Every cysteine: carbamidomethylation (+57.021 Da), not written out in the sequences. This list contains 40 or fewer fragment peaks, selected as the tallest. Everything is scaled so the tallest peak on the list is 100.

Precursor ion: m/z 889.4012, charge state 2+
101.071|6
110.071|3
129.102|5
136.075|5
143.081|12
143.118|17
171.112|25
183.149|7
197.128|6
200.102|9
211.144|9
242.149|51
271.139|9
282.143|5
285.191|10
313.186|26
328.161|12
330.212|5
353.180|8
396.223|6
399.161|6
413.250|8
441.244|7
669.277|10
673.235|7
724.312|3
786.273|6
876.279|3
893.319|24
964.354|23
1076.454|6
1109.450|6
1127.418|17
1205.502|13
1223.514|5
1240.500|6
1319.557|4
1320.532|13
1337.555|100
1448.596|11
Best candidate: GIAAQPLYAGYCNHEN
Reliability: 99%
Chemical formula: C77H112N22O25S
Calculated mass: 1776.7890 Da
Mass error: -0.6 ppm
Share of listed intensity explained: 82%
Order not fixed by the main ion series: G1-I2, G10-Y11, C12-N13, H14-N16
Identified fragments:
| m/z | ion |
|---|---|
| 101.071 | immonium Q |
| 110.071 | immonium H |
| 136.075 | immonium Y |
| 143.081 | int AA |
| 143.118 | a_2 |
| 171.112 | b_2 |
| 183.149 | int PL-CO |
| 200.102 | int AQ |
| 211.144 | int PL |
| 242.149 | b_3 |
| 271.139 | int AAQ |
| 285.191 | a_4 |
| 313.186 | b_4 |
| 399.161 | y_3 |
| 413.250 | a_5 |
| 441.244 | b_5 |
| 669.277 | y_11²⁺ |
| 673.235 | y_5 |
| 893.319 | y_7 |
| 964.354 | y_8 |
| 1127.418 | y_9 |
| 1240.500 | y_10 |
| 1320.532 | y_11-NH3 |
| 1337.555 | y_11 |
| 1448.596 | y_12-NH3 |

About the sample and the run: The sample is from Homo sapiens. Conditions of this sample: fraction: 04. Fragmentation | HCD.